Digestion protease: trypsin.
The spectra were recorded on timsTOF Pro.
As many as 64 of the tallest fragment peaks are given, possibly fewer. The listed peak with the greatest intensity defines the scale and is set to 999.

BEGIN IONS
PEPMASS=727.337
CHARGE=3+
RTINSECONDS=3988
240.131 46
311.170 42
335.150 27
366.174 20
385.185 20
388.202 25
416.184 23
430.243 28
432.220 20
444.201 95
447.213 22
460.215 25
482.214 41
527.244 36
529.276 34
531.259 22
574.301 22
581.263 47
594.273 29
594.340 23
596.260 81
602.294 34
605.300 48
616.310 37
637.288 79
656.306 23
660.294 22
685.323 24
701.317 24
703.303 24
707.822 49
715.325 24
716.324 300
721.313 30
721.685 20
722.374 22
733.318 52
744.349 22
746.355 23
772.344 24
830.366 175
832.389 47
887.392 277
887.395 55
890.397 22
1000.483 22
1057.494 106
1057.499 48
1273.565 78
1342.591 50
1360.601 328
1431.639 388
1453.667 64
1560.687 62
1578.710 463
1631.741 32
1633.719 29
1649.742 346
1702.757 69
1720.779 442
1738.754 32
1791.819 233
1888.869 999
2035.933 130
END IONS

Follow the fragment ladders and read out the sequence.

The precursor has m/z 727.337 and charge 3+, which gives a neutral mass of 2178.989 Da.

y series read C-terminus first; origin at water plus a proton (19.018):
y2 335.150: +316.132 = a mass that would fit C(+57.02) + R
y3 482.214: +147.064 = F
y4 596.260: +114.046 = N
y5 733.318: +137.058 = H
y6 830.366: +97.048 = P
y7 887.395: +57.029 = G
y8 1000.483: +113.088 = L/I
y9 1057.499: +57.016 = G
y11 1273.565: +216.066 = a mass that would fit D + T, or E + S
y12 1360.601: +87.036 = S
y13 1431.639: +71.038 = A
y14 1578.710: +147.071 = F
y15 1649.742: +71.032 = A
y16 1720.779: +71.037 = A
y17 1791.819: +71.040 = A
y18 1888.869: +97.050 = P
y19 2035.933: +147.064 = F
MH+ - last y ion: 144.06 = a mass that would fit G + S

From the N-terminus, the b series, with one proton (1.007) as its origin:
b? 460.215: +459.208 = a gap (residues unknown)
b? 531.259: +71.044 = A
b? 602.294: +71.035 = A

That gives [144.06 Da]FPAAAFAS[216.066 Da]GLGPHNF[316.132 Da]; these steps do not settle the rest. L is written for L/I.

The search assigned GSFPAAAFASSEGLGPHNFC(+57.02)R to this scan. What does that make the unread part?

144.06 Da is GS, whose residues add up to 144.053.
216.066 Da is SE, whose residues add up to 216.075.
316.132 Da is C(+57.02)R, whose residues add up to 316.132.
The peptide's calculated mass is 2178.991 Da.

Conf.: confident, 99%
Assignments: y(2) 335.150; y(3) 482.214; y(4) 596.260; y(5) 733.318; y(6) 830.366; y(7) 887.395; y(7)^2+ 444.201; y(8) 1000.483; y(9) 1057.499; y(11) 1273.565; y(11)^2+ 637.288; y(12) 1360.601; y(13) 1431.639; y(13)^2+ 716.324; y(14) 1578.710; y(15) 1649.742; y(16) 1720.779; y(17) 1791.819; y(18) 1888.869; y(19) 2035.933; b(5) 460.215; b(6) 531.259; b(7) 602.294; y(12)-H2O 1342.591; y(14)-H2O 1560.687; y(15)-H2O 1631.741; y(16)-H2O 1702.757; a(5) 432.220; a(7) 574.301; internal PAAA 311.170; internal PAAAFA 529.276